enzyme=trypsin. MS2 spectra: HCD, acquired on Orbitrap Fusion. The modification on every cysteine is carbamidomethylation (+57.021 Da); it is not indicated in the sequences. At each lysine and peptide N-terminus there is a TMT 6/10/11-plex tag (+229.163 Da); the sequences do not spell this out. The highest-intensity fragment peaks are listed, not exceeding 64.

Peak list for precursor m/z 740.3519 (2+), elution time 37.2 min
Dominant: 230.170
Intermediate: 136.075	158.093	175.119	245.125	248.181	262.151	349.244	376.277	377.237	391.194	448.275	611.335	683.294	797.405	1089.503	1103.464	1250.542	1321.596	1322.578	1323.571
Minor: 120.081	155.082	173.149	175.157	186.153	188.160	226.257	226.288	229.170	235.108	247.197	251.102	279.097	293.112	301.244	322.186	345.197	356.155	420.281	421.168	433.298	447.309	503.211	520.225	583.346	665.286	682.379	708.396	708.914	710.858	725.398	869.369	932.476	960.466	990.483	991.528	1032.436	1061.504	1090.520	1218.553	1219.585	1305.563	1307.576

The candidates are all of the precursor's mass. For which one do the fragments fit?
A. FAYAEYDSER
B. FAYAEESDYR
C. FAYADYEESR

Candidate C. Matched b and y ions: 11 for A, 9 for B and 16 for C.

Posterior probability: 0.99
Fragment annotation:
F immonium: 120.081
Y immonium: 136.075
y1-NH3: 158.093
y1: 175.119
whole tag: 230.170
int(AY): 235.108
y2-NH3: 245.125
int(DY-CO): 251.102
y2: 262.151
int(DY): 279.097
int(YE): 293.112
a1: 349.244
b1: 377.237
y3: 391.194
a2: 420.281
b2: 448.275
y4-NH3: 503.211
a3: 583.346
b3: 611.335
y5-H2O: 665.286
b4: 682.379
y5: 683.294
b5: 797.405
y7: 869.369
a6: 932.476
b6: 960.466
y8: 1032.436
b7: 1089.503
y9: 1103.464
b8: 1218.553
b9: 1305.563